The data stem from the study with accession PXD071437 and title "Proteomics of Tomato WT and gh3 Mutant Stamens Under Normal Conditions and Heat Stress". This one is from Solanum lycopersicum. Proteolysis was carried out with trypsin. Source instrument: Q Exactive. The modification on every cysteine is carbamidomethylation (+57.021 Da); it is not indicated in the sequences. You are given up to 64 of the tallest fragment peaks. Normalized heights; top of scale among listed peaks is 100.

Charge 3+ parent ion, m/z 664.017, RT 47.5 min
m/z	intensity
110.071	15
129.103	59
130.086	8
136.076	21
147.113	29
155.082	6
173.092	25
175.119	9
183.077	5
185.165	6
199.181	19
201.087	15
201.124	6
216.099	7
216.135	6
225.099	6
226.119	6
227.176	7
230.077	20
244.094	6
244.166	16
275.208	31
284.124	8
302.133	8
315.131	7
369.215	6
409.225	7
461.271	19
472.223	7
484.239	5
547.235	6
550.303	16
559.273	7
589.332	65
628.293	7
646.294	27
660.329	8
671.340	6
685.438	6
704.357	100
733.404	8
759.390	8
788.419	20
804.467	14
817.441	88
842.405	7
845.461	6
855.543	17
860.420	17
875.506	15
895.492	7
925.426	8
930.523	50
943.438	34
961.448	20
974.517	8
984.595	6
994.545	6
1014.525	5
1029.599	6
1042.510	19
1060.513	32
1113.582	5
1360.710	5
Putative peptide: EATISKDDTVILDGAGEKK (0.99)
Chemical formula: C84H144N22O33 | Calculated monoisotopic mass: 1989.0266 Da | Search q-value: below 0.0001 | Protein: Chaperonin CPN60-2, mitochondrial (LOC101250927, A0A3Q7I956) | Neutral mass: 1989.029 Da
Fragment assignments:
147.113 y_1
275.208 y_2
461.271 y_4
589.332 y_6
704.357 y_7
817.441 y_8
409.225 y_8++
930.523 y_9
1029.599 y_10
1360.710 y_13
788.419 y_15++
201.087 b_2
302.133 b_3
961.448 b_9
1060.513 b_10
129.103 y_1-H2O
130.086 y_1-NH3
183.077 b_2-H2O
284.124 b_3-H2O
484.239 b_5-H2O
943.438 b_9-H2O
472.223 b_9-H2O++
1042.510 b_10-H2O
173.092 a_2
199.181 int(IL-CO)
201.124 int(IS)
216.135 int(SK)
227.176 int(IL)
244.094 int(DGA)
315.131 int(GAGE)